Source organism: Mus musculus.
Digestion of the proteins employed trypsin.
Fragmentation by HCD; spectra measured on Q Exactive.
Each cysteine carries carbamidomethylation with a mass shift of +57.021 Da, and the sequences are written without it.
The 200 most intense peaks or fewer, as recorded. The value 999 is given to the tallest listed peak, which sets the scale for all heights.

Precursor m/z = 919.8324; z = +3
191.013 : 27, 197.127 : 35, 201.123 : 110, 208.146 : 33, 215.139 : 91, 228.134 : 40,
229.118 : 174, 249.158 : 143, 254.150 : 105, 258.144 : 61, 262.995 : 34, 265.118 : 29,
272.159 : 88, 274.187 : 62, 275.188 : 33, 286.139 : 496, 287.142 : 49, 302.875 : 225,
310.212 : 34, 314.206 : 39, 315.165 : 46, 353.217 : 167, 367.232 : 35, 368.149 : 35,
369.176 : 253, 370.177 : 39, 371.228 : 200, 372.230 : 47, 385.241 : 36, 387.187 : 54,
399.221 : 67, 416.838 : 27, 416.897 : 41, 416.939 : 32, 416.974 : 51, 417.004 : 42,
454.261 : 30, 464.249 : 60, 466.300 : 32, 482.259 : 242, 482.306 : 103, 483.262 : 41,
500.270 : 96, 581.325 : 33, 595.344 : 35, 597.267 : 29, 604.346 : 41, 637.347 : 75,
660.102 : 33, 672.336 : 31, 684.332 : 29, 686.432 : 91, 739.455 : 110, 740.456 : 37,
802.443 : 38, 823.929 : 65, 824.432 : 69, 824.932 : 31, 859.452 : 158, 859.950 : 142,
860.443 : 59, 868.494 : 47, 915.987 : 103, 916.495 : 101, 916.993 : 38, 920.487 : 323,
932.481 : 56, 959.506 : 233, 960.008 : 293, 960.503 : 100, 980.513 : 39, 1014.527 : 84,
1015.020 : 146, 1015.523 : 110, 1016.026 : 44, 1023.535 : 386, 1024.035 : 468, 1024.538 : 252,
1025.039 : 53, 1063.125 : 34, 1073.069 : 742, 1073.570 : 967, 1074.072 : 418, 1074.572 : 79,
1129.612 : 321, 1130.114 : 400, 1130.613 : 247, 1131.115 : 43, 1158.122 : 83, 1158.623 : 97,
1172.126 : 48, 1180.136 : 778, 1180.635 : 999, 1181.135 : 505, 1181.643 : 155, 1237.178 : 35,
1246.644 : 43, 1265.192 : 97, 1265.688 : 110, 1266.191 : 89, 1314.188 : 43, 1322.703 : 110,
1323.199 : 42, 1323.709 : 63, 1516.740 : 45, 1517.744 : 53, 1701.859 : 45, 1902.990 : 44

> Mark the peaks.
482.306 y4 | 739.455 y6 +TR | 868.494 y7 +E | 637.347 y10²⁺ +YLE | 823.929 y13²⁺ +IME | 859.452 y14²⁺ +A | 915.987 y15²⁺ +L | 959.506 y16²⁺ +S | 1023.535 y17²⁺ +Q | 1073.069 y18²⁺ +V | 1129.612 y19²⁺ +I | 1180.136 y20²⁺ +T | 1265.192 y22²⁺ +GI | 1322.703 y23²⁺ +D | 229.118 b2 +ID | 286.139 b3 +G | 399.221 b4 +I | 500.270 b5 +T | 980.513 y8-NH3 | 1516.740 y12-NH3 | 1014.527 y17-H2O²⁺ | 1015.020 y17-NH3²⁺ | 1314.188 y23-NH3²⁺ | 482.259 b5-H2O | 595.344 b6-H2O | 201.123 a2 | 258.144 a3 | 371.228 a4 | 197.127 internal IT-H2O | 215.139 internal IT | 228.134 internal VQ | 254.150 internal GIT-H2O | 272.159 internal GIT | 314.206 internal TIV | 315.165 internal VQS | 385.241 internal GITI | 387.187 internal DGIT | 287.142 b3+i | 372.230 a4+i | 483.262 b5-H2O+i | 740.456 y6+i | 824.432 y13²⁺+i | 824.932 y13²⁺+2i | 859.950 y14²⁺+i | 916.495 y15²⁺+i | 916.993 y15²⁺+2i | 960.008 y16²⁺+i | 960.503 y16²⁺+2i | 1015.523 y17-NH3²⁺+i | 1016.026 y17-NH3²⁺+2i | 1024.035 y17²⁺+i | 1024.538 y17²⁺+2i | 1025.039 y17²⁺+3i | 1073.570 y18²⁺+i | 1074.072 y18²⁺+2i | 1074.572 y18²⁺+3i | 1130.114 y19²⁺+i | 1130.613 y19²⁺+2i | 1131.115 y19²⁺+3i | 1180.635 y20²⁺+i | 1181.135 y20²⁺+2i | 1181.643 y20²⁺+3i | 1265.688 y22²⁺+i | 1266.191 y22²⁺+2i | 1323.199 y23²⁺+i | 1323.709 y23²⁺+2i | 1517.744 y12-NH3+i

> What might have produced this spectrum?
1. IDGITIVQSLAIMEYLEETRPIPR (0.99)

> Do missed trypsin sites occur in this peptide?
It has none.